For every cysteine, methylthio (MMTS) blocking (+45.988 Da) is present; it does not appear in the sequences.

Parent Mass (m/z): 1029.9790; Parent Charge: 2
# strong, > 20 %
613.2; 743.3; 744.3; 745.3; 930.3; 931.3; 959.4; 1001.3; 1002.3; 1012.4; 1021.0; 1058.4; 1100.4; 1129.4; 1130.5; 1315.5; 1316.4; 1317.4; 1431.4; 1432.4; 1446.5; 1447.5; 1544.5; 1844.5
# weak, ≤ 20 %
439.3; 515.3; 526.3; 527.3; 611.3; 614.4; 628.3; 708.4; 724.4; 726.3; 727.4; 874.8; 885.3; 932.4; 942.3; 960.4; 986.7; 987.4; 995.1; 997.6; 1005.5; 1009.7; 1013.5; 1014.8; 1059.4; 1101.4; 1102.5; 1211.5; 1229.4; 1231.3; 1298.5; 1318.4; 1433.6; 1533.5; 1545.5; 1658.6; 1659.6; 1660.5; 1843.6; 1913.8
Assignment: SKGQNLDSEVAWMSSYEK (99%)
PTMs: none | Matched intensity: 83% | Backbone bonds with an ion: 14 of 17
Assigned peaks:
  439.3 y3
  526.3 y4
  613.2 y5
  744.3 y6
  930.3 y7
  1001.3 y8
  1100.4 y9
  1229.4 y10
  1316.4 y11
  1431.4 y12
  1544.5 y13
  1658.6 y14
  1843.6 y16
  986.7 y17^2+
  515.3 b5
  628.3 b6
  743.3 b7
  959.4 b9
  1058.4 b10
  1129.4 b11
  1315.5 b12
  1446.5 b13
  1533.5 b14
  611.3 b6-NH3
  726.3 b7-NH3
  942.3 b9-NH3
  1298.5 b12-NH3 or y11-H2O
  1021.0 parent-H2O^2+
  614.4 y5 iso1
  745.3 y6 iso1
  931.3 y7 iso1
  960.4 b9 iso1
  1002.3 y8 iso1
  1059.4 b10 iso1
  1101.4 y9 iso1
  1130.5 b11 iso1
  1317.4 y11 iso1
  1432.4 y12 iso1
  1447.5 b13 iso1
  1545.5 y13 iso1
  1659.6 y14 iso1
  1844.5 y16 iso1

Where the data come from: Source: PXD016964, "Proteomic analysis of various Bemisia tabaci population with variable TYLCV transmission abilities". Organism: Bemisia tabaci. Peptides were generated by digestion with trypsin. These spectra were measured on LTQ Orbitrap Velos. Fragments were measured at unit resolution, so match them within 0.5 m/z.